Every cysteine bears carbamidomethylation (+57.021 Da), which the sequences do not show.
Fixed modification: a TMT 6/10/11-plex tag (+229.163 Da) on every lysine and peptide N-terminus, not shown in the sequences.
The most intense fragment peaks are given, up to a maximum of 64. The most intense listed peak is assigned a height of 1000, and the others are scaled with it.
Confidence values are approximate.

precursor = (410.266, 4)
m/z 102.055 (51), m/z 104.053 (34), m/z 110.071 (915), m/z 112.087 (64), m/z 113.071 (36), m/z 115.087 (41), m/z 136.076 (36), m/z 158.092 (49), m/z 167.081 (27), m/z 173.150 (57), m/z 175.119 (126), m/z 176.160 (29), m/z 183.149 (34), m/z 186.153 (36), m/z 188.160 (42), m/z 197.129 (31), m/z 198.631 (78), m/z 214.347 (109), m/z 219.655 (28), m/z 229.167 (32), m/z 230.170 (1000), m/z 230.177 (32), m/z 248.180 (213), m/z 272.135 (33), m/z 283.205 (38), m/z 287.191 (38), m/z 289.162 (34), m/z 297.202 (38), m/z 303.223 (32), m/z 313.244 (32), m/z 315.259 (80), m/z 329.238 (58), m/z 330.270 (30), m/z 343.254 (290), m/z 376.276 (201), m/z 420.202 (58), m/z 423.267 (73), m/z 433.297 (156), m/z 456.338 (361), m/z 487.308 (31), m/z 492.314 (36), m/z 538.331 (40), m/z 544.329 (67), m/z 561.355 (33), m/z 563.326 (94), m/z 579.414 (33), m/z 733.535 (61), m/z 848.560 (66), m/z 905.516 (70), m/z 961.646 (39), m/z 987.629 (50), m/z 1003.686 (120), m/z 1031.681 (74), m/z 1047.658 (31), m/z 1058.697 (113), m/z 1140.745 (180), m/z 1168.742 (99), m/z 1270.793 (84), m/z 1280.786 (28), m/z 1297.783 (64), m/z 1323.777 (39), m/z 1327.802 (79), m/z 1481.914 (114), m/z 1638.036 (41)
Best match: GHRPLDKK - 0.99
Modified residues: only the fixed ones
Molecular formula: C65[13C]12H131N18[15N]3O17
Calculated monoisotopic mass: 1637.0345 Da
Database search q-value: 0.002
From protein: Fibrinogen beta chain (FGB, P02675)
Observed mass: 1637.035 Da
Matched peaks:
376.276,y1
733.535,y2
848.560,y3
961.646,y4
1058.697,y5
287.191,b1
905.516,b6
563.326,b3-NH3
1638.036,precursor
110.071,imm. H
112.087,imm. R-NH3
230.170,cleaved tag

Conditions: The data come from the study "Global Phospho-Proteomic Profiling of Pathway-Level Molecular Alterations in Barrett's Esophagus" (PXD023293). Organism of origin: Homo sapiens. Sample conditions: material: esophageal biopsy; multiplexed: Barrett's esophagus, paired adjacent normal and non-Barrett's control biopsies. The digesting enzyme was trypsin. Spectra from Q Exactive HF-X. Peaks come from MaxQuant's processed lists, in which most multiply charged fragments are given as 1+.